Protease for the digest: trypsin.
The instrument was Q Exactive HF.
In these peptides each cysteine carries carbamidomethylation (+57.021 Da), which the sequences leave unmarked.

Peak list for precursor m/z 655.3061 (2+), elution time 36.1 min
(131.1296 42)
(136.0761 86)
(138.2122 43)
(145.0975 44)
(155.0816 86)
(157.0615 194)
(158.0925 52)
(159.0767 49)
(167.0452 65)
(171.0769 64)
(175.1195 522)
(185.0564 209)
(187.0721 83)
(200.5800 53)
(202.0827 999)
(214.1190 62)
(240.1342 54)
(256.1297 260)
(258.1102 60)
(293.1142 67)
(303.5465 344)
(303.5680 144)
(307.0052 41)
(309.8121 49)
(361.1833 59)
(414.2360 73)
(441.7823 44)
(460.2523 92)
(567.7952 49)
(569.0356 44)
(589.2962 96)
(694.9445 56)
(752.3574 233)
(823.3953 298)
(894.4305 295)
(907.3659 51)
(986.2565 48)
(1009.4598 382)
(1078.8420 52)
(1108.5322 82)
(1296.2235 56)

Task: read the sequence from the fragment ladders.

The precursor appears at m/z 655.3061 with charge 2+; its neutral mass is 1308.598 Da.

y series read C-terminus first; origin at water plus a proton (19.018):
y1 175.1195: +156.1017 = R
y? 361.1833: +186.0638 = maybe W, or A + D, or E + G; order not shown
y? 460.2523: +99.0690 = V
y? 589.2962: +129.0439 = E
y? 752.3574: +163.0612 = Y
y? 823.3953: +71.0379 = A
y? 894.4305: +71.0352 = A
y? 1009.4598: +115.0293 = D
y? 1108.5322: +99.0724 = V
Whole peptide (MH+) minus the last y ion: 201.07 = maybe N + S; order not shown

The steps fix [201.07 Da]VDAAYEV[186.0638 Da]R, where a mass stands for residues that they leave open.

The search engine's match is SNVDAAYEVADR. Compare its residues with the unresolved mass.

201.07: SN, 201.075 by calculation
186.0638: AD, 186.064 by calculation
The whole peptide comes to 1308.595 Da, against 1308.598 measured.

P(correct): 99%
Fragment ions: 136.08 is Imm-Y; 158.09 is y1-NH3; 159.08 is internal-DA-CO; 175.12 is y1; 185.06 is b2-NH3; 187.07 is internal-DA; 202.08 is b2; 214.12 is internal-NV; 258.11 is internal-DAA; 293.11 is internal-YE; 361.18 is y3; 460.25 is y4; 589.30 is y5; 752.36 is y6; 823.40 is y7; 894.43 is y8; 1009.46 is y9; 1108.53 is y10